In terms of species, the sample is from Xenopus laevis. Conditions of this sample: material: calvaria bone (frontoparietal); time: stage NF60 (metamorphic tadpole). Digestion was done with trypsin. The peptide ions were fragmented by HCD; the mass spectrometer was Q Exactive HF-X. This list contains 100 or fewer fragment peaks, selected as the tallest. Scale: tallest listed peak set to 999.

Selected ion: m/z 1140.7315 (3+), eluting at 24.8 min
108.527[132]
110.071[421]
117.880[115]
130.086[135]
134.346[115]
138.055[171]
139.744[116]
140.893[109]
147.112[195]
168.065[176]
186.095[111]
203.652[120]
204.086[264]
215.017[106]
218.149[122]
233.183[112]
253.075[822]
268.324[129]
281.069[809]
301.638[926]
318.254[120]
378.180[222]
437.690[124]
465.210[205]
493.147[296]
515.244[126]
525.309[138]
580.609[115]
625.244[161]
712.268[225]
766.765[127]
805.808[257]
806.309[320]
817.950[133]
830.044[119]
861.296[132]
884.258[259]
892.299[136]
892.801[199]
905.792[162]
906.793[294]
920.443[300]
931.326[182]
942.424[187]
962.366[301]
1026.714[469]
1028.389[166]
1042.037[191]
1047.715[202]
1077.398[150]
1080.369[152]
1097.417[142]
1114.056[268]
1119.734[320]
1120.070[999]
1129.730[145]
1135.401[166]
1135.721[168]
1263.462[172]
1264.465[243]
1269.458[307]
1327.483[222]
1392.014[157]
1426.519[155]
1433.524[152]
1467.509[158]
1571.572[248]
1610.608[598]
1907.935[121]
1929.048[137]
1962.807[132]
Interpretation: C(pyrocam)HPDM(ox)EDGC(cam)QHFC(cam)HPSYGEDSYSC(cam)SC(cam)AK
Estimated confidence: medium, 70%
Close rivals: other (very low, 30%)
Annotated peaks: 147.112 is y1, 218.149 is y2, 378.180 is y3, 465.210 is y4, 625.244 is y5, 712.268 is y6, 962.366 is y8, 1077.398 is y9, 1263.462 is y11, 1426.519 is y12, 1610.608 is y14, 805.808 is y14^2, 281.069 is b2, 493.147 is b4, 884.258 is b7, 905.792 is b14^2, 130.086 is y1-17, 253.075 is a2, 110.071 is imm(H), 806.309 is y14^2 13C, 1264.465 is y11 13C